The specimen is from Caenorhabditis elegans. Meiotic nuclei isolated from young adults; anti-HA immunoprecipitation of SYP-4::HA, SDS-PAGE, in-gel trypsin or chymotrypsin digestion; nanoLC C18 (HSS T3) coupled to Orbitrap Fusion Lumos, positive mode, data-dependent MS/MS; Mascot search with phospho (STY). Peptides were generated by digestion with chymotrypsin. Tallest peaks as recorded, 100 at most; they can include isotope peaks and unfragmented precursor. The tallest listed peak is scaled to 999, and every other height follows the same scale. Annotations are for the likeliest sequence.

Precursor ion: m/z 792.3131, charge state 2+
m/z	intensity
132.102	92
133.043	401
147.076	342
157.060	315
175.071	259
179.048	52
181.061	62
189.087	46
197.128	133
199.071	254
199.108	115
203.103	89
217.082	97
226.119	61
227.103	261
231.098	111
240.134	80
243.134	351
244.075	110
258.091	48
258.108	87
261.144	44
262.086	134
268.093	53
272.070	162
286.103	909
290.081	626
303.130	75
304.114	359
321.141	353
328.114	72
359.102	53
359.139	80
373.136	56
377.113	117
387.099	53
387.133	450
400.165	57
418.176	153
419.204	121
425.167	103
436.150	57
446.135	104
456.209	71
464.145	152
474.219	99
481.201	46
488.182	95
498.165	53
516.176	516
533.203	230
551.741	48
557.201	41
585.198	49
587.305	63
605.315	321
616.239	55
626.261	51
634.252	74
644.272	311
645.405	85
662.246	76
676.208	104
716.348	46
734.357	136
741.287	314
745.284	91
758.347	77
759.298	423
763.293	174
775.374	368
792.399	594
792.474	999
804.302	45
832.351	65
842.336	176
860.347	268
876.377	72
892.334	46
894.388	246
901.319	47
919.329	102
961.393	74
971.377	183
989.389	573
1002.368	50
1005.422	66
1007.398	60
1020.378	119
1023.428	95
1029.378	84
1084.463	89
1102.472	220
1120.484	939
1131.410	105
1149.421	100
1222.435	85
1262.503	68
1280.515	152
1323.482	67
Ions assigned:
1120.484 → y9
286.103 → b3-18
516.176 → internal-EC(+57.02)PE
387.133 → internal-EC(+57.02)P
759.298 → internal-PEC(+57.02)EKD
133.043 → imm. C(cam)
304.114 → b3
243.134 → y2-18
147.076 → a2
605.315 → y5
157.060 → b2-18
644.272 → internal-PEC(+57.02)EK
175.071 → b2
894.388 → y7
533.203 → internal-C(+57.02)EKD
1102.472 → y9-18
418.176 → internal-C(+57.02)EK
1280.515 → y10
464.145 → b4
734.357 → y6
377.113 → internal-SEC(+57.02)
446.135 → b4-18
474.219 → internal-EKDT
1023.428 → y8
132.102 → y1
1222.435 → b10
662.246 → b11^2+
876.377 → y7-18
1262.503 → y10-18
1323.482 → b11
1005.422 → y8-18
587.305 → y5-18
436.150 → a4
400.165 → internal-C(+57.02)EK-18
359.102 → internal-SEC(+57.02)-18
551.741 → y9-18^2+
716.348 → y6-18
261.144 → y2
Best hit: SSEC(+57.02)PEC(+57.02)EKDTEL
P(correct): 99%
Bonds covered: 10 of 12; Protein's organism: Caenorhabditis elegans; Residues whose order the peaks leave open: K9-D10